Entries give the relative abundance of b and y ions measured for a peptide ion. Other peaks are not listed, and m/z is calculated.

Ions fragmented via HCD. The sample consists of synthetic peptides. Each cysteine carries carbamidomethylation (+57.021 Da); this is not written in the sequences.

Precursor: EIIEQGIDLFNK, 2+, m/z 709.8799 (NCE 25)
```text
243.134[999] <b2>
806.441[979] <y7>
1063.542[799] <y9>
1176.626[559] <y10>
934.499[480] <y8>
636.335[390] <y5>
588.817[310] <y10^2>
408.224[230] <y3>
261.156[220] <y2>
356.218[200] <b3>
521.308[160] <y4>
485.261[130] <b4>
749.419[120] <y6>
467.753[100] <y8^2>
532.275[80] <y9^2>
613.319[80] <b5>
147.113[70] <y1>
670.341[60] <b6>
898.452[50] <b8>
783.425[30] <b7>
1011.536[30] <b9>
645.359[20] <y11^2>
1158.604[20] <b10>
```

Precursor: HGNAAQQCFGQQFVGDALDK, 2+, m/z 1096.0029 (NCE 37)
```text
262.140[999] <y2>
618.309[739] <y6>
451.205[649] <b5>
195.088[629] <b2>
446.261[589] <y4>
380.168[539] <b4>
579.263[529] <b6>
309.131[470] <b3>
147.113[440] <y1>
707.322[330] <b7>
867.353[320] <b8>
1014.421[310] <b9>
375.224[270] <y3>
717.378[240] <y7>
1199.501[240] <b11>
864.446[190] <y8>
1071.443[160] <b10>
1327.560[160] <b12>
664.283[110] <b12^2>
536.225[90] <b10^2>
1177.585[80] <y11>
992.505[60] <y9>
1474.628[50] <b13>
```

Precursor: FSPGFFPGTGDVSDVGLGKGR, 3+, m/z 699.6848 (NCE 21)
```text
707.868[999] <y15^2>
781.402[466] <y16^2>
931.973[466] <y19^2>
235.108[200] <b2>
536.250[133] <b5>
683.319[133] <b6>
854.936[133] <y17^2>
883.447[133] <y18^2>
933.457[67] <b19^2>
```

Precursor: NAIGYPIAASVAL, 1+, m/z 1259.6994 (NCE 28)
```text
741.451[999] <y8>
871.467[679] <b9>
519.256[440] <b5>
800.430[260] <b8>
729.393[240] <b7>
958.499[210] <b10>
1128.605[210] <b12>
356.193[180] <b4>
616.309[160] <b6>
1057.568[160] <b11>
299.171[120] <b3>
904.514[110] <y9>
961.535[90] <y10>
531.314[60] <y6>
1074.619[60] <y11>
```

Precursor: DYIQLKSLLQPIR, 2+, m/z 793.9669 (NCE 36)
```text
826.515[999] <y7>
279.098[969] <b2>
954.609[939] <y8>
1067.693[679] <y9>
1195.752[500] <y10>
385.256[350] <y3>
392.182[340] <b3>
626.398[210] <y5>
739.482[200] <y6>
175.119[190] <y1>
520.240[110] <b4>
513.314[100] <y4>
1308.836[100] <y11>
477.808[70] <y8^2>
848.451[40] <b7>
370.245[30] <y6^2>
633.324[30] <b5>
654.922[30] <y11^2>
736.453[30] <y12^2>
```

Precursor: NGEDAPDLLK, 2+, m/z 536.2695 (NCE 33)
```text
585.361[999] <y5>
771.425[969] <y7>
656.398[509] <y6>
172.072[400] <b2>
301.114[300] <b3>
147.113[240] <y1>
957.489[240] <y9>
900.467[230] <y8>
373.281[210] <y3>
260.197[180] <y2>
293.184[90] <y5^2>
488.308[70] <y4>
416.141[50] <b4>
```

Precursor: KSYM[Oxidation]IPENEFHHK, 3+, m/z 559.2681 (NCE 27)
```text
639.317[999] <b5>
519.244[811] <y8^2>
774.351[776] <y12^2>
1037.480[658] <y8>
811.385[423] <y6>
526.233[388] <b4>
568.299[353] <y4>
406.196[341] <y6^2>
865.412[259] <b7>
284.172[247] <y2>
765.346[247] <b12^2>
421.231[200] <y3>
940.427[188] <y7>
147.113[176] <y1>
696.816[153] <b11^2>
730.835[129] <y11^2>
649.303[118] <y10^2>
979.455[118] <b8>
575.786[106] <y9^2>
263.620[94] <b4^2>
1108.498[82] <b9>
554.753[71] <b9^2>
216.134[47] <b2>
284.653[35] <y4^2>
349.174[24] <y5^2>
379.198[24] <b3>
490.231[24] <b8^2>
```

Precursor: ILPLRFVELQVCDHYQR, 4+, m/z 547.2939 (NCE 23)
```text
654.000[999] <y15^3>
227.175[110] <b2>
691.695[30] <y16^3>
621.649[10] <y14^3>
```

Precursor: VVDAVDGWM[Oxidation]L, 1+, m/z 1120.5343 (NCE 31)
```text
385.208[999] <b4>
279.137[869] <y2>
314.171[599] <b3>
465.217[230] <y3>
484.277[190] <b5>
842.404[180] <b8>
656.325[160] <b7>
199.144[150] <b2>
599.304[140] <b6>
989.440[110] <b9>
637.265[60] <y5>
```

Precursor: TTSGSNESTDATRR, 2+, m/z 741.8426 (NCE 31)
```text
503.305[999] <y4>
175.119[450] <y1>
640.795[420] <y12^2>
980.380[230] <b10>
806.411[210] <y7>
203.103[190] <b2>
691.319[190] <y13^2>
1308.566[160] <b13>
597.279[150] <y11^2>
403.709[120] <y7^2>
677.274[110] <b7>
525.252[90] <y9^2>
1280.583[70] <y12>
568.768[60] <y10^2>
618.332[50] <y5>
```

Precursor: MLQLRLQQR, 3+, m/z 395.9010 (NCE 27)
```text
471.286[999] <y7^2>
527.828[999] <y8^2>
407.256[180] <y6^2>
245.132[50] <b2>
175.119[40] <y1>
350.714[40] <y5^2>
544.320[20] <y4>
303.178[10] <y2>
```

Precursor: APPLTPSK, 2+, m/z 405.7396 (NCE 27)
```text
642.382[999] <y6>
370.221[509] <y7^2>
169.097[240] <b2>
331.198[240] <y3>
321.695[100] <y6^2>
432.245[90] <y4>
545.329[30] <y5>
739.435[30] <y7>
147.113[20] <y1>
234.145[10] <y2>
```

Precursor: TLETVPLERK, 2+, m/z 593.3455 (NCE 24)
```text
642.393[999] <y5>
971.552[380] <y8>
486.280[290] <y8^2>
215.139[270] <b2>
445.229[260] <b4>
842.509[230] <y7>
344.182[130] <b3>
741.462[120] <y6>
544.298[100] <b5>
147.113[90] <y1>
542.822[70] <y9^2>
303.214[40] <y2>
421.758[40] <y7^2>
```

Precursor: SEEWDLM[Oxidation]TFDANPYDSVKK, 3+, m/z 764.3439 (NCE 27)
```text
217.082[999] <b2>
836.451[579] <y7>
973.454[440] <y16^2>
880.414[410] <y15^2>
346.124[400] <b3>
1037.975[370] <y17^2>
822.901[250] <y14^2>
418.729[230] <y7^2>
766.359[230] <y13^2>
1136.558[210] <y10>
1021.531[190] <y9>
950.494[180] <y8>
461.308[170] <y4>
1384.674[160] <y12>
692.841[150] <y12^2>
1283.627[130] <y11>
576.335[110] <y5>
275.208[100] <y2>
532.204[70] <b4>
147.113[60] <y1>
642.317[60] <y11^2>
647.231[60] <b5>
907.350[50] <b7>
475.751[40] <y8^2>
568.783[40] <y10^2>
760.315[40] <b6>
1531.710[40] <y13>
511.269[30] <y9^2>
374.276[20] <y3>
1008.398[20] <b8>
1155.466[10] <b9>
1270.493[10] <b10>
```